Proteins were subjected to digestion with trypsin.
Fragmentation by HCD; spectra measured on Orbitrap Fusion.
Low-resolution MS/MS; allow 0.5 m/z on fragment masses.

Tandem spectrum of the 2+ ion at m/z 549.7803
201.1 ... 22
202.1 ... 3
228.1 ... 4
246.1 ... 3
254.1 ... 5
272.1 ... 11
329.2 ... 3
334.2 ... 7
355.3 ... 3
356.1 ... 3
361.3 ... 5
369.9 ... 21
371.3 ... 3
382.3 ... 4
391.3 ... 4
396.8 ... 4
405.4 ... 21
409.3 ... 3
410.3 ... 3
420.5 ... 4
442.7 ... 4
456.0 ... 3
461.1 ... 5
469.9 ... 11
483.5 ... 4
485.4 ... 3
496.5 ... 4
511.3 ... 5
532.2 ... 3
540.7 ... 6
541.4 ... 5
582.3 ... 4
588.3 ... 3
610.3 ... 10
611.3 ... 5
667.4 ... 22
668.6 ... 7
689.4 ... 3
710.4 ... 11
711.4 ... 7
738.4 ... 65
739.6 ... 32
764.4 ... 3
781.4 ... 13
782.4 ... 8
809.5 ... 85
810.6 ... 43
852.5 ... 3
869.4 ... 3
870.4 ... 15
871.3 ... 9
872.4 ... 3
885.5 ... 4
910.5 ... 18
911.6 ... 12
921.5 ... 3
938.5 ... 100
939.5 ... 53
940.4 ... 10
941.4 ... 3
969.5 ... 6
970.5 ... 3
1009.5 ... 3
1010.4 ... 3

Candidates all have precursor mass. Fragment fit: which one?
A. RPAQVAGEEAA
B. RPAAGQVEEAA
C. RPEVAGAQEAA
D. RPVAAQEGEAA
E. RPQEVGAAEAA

E, which is RPQEVGAAEAA. Number of matched b and y ions: 6 for A, 6 for B, 7 for C, 6 for D and 15 for E.

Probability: 99%
Peak identities: 254.1 (b2) | 272.1 (y3-H2O) | 361.3 (y4) | 369.9 (b7++) | 382.3 (b3) | 405.4 (b8++) | 469.9 (b9++) | 511.3 (b4) | 588.3 (y7) | 610.3 (b5) | 667.4 (b6) | 668.6 (b6 iso1) | 710.4 (a7) | 738.4 (b7) | 739.6 (b7 iso1) | 781.4 (a8) | 809.5 (b8) | 810.6 (b8 iso1) | 910.5 (a9) | 921.5 (b9-NH3) | 938.5 (b9) | 939.5 (b9 iso1) | 1009.5 (b10)